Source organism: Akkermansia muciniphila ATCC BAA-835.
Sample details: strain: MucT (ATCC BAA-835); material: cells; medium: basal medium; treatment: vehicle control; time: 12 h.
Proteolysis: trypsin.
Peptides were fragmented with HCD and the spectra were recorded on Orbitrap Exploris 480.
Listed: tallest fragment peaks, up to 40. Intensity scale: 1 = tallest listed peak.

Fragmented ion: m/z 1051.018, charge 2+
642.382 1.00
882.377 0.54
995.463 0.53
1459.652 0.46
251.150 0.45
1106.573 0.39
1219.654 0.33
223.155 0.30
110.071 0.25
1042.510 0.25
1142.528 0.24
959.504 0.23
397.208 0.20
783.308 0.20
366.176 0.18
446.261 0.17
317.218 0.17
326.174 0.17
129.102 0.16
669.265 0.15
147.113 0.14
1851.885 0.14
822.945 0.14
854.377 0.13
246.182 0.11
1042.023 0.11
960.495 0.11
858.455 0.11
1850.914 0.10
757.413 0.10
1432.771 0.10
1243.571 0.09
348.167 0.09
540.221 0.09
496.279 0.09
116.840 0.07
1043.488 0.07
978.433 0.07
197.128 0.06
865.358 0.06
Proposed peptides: {"HLDC[+71.0371]ENVIFTTDPVEAVK": "90%"}
PTMs: propionamide on C4 | Monoisotopic mass: 2100.0198 Da | Taxon: Akkermansia muciniphila | Neutral mass: 2100.021 Da
Labelled peaks: [(110.071, "immonium H"), (129.102, "y1-H2O"), (147.113, "y1"), (197.128, "int(PV)"), (223.155, "a2"), (246.182, "y2"), (251.150, "b2"), (317.218, "y3"), (348.167, "b3-H2O"), (366.176, "b3"), (397.208, "int(PVEA)"), (446.261, "y4"), (496.279, "int(PVEAV)"), (540.221, "b4"), (642.382, "y6"), (669.265, "b5"), (757.413, "y7"), (783.308, "b6"), (854.377, "a7"), (858.455, "y8"), (865.358, "b7-NH3"), (882.377, "b7"), (959.504, "y9"), (978.433, "b8-NH3"), (995.463, "b8"), (1042.510, "precursor-NH3++"), (1106.573, "y10"), (1142.528, "b9"), (1219.654, "y11"), (1243.571, "b10"), (1432.771, "y13"), (1459.652, "b12")]